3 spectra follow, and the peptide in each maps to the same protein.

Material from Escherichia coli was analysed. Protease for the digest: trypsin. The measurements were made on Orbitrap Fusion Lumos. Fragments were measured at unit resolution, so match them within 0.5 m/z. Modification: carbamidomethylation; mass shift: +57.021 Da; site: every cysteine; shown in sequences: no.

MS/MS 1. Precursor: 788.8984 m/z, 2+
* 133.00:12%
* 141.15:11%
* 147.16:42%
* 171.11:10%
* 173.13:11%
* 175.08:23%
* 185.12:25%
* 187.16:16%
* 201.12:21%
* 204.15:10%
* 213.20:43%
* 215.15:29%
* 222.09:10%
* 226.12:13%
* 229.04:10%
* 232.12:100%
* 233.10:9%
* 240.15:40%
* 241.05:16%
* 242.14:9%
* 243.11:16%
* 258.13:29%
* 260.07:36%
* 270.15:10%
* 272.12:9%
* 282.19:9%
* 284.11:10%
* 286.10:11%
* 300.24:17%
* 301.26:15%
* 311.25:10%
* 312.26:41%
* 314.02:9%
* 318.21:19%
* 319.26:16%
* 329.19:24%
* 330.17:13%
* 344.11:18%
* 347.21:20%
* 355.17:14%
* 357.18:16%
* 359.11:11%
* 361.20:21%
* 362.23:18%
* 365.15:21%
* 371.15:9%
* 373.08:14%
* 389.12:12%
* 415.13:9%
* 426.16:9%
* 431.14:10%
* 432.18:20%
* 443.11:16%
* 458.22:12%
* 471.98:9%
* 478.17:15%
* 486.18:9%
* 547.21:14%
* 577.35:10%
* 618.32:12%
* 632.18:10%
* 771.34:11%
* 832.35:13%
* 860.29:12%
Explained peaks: 133.00 = a1+, 147.16 = y1+, 232.12 = a2+, 260.07 = b2+ or y2+, 329.19 = y3-H2O+, 347.21 = y3+, 361.20 = a3+, 371.15 = b3-H2O+, 389.12 = b3+, 458.22 = y4-H2O+, 547.21 = y5+, 618.32 = y6+, 632.18 = b5+, 832.35 = y8+, 860.29 = b7+
Peptide call: CVEKDIDVAAESLK [99%]

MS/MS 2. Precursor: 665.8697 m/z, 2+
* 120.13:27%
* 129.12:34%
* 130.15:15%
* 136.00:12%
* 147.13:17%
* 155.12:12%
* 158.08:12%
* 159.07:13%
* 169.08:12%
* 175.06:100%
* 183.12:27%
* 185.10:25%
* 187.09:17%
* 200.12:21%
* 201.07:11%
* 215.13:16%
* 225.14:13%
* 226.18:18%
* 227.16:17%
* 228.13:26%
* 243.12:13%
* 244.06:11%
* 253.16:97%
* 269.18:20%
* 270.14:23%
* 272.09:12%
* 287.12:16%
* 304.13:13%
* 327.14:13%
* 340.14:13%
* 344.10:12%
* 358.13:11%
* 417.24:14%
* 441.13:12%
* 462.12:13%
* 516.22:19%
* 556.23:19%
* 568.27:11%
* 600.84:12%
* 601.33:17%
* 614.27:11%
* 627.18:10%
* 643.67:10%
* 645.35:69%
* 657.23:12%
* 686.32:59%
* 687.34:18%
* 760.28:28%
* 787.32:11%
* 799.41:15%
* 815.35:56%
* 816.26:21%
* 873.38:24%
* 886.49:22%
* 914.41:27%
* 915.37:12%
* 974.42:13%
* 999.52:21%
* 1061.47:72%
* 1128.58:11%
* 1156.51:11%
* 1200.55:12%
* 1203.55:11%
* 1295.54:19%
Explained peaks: 175.06 = y1+, 253.16 = b2-NH3+, 270.14 = b2+, 304.13 = y2+, 340.14 = b3-NH3+, 417.24 = y3+, 441.13 = b4-NH3+, 516.22 = y4+, 645.35 = y5+, 686.32 = b6+, 687.34 = b6+ 13C, 760.28 = y6+, 787.32 = a7+, 815.35 = b7+, 816.26 = b7+ 13C, 873.38 = y7+, 914.41 = b8+, 915.37 = b8+ 13C, 974.42 = y8+, 999.52 = a9+, 1061.47 = y9+, 1128.58 = a10+, 1156.51 = b10+, 1200.55 = y10-NH3+
Peptide call: LRSTLDEVIER [99%]

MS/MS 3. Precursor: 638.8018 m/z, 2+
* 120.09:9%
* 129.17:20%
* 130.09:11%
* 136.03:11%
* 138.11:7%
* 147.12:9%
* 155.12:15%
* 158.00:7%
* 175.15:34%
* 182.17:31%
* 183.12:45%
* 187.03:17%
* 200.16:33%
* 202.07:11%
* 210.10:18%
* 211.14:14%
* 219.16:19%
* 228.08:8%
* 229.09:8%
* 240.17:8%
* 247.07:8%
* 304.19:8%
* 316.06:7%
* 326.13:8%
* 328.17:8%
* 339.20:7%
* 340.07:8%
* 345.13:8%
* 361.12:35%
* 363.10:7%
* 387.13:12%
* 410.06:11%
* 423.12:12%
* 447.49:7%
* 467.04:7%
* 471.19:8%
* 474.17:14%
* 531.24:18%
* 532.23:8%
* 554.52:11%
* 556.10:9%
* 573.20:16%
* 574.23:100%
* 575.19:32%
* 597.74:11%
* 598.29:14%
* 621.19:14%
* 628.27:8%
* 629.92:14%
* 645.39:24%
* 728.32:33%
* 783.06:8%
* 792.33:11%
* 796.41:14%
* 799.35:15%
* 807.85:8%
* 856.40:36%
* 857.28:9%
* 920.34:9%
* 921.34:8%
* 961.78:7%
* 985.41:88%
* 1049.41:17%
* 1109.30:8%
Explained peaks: 158.00 = y1-NH3+, 175.15 = y1+, 200.16 = a2+, 210.10 = b2-H2O+, 228.08 = b2+, 304.19 = y2+, 339.20 = b3-H2O+, 340.07 = b3-NH3+, 361.12 = y3+, 467.04 = b5-H2O+, 474.17 = y4+, 531.24 = y5+, 532.23 = y5+ 13C, 628.27 = y6-NH3+, 629.92 = precursor-H2O++, 645.39 = y6+, 728.32 = b7-H2O+, 792.33 = y7+, 920.34 = y9+, 1049.41 = y10+
Peptide call: QVEGAM[+15.9949]NGIGER [99%]

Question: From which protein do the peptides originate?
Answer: 2-isopropylmalate synthase (leuA, Q8X9Z8).

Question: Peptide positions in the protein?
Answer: CVEKDIDVAAESLK (76-89), LRSTLDEVIER (111-121), QVEGAMNGIGER (224-235).

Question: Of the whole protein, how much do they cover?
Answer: 37 of its 523 residues (7%).